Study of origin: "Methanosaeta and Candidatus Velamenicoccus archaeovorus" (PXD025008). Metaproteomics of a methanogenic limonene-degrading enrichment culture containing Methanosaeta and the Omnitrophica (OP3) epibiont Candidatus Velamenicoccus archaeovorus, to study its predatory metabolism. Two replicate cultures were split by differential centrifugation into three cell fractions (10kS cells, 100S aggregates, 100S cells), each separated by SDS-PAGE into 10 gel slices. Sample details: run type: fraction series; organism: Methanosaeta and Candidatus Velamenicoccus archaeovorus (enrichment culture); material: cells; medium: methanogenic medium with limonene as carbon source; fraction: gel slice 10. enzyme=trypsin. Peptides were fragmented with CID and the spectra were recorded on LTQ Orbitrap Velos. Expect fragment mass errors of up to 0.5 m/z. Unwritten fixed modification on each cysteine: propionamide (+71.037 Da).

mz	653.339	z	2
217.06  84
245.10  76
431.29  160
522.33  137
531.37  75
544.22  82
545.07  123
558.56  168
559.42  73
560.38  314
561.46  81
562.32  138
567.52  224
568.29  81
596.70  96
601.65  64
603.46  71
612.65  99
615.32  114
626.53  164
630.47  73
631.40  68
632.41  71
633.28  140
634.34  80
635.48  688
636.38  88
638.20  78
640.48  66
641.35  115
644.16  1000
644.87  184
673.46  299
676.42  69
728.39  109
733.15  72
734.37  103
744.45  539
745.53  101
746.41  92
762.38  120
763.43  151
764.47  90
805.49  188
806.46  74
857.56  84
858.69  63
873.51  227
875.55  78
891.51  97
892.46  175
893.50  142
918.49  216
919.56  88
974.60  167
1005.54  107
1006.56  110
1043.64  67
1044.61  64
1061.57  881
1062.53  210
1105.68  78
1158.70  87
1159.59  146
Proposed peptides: {"LMSTEAIENAVK": "almost certain, 99%"}
Explained intensity: 49%
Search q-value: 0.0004
Matched peaks: 431.29 -> y4; 560.38 -> y5; 673.46 -> y6; 744.45 -> y7; 873.51 -> y8; 974.60 -> y9; 1061.57 -> y10; 531.37 -> y10²⁺; 245.10 -> b2; 562.32 -> b5; 633.28 -> b6; 875.55 -> b8; 1159.59 -> b11; 544.22 -> b5-H2O; 615.32 -> b6-H2O; 728.39 -> b7-H2O; 644.16 -> p-H2O²⁺; 561.46 -> y5 13C; 745.53 -> y7 13C; 1062.53 -> y10 13C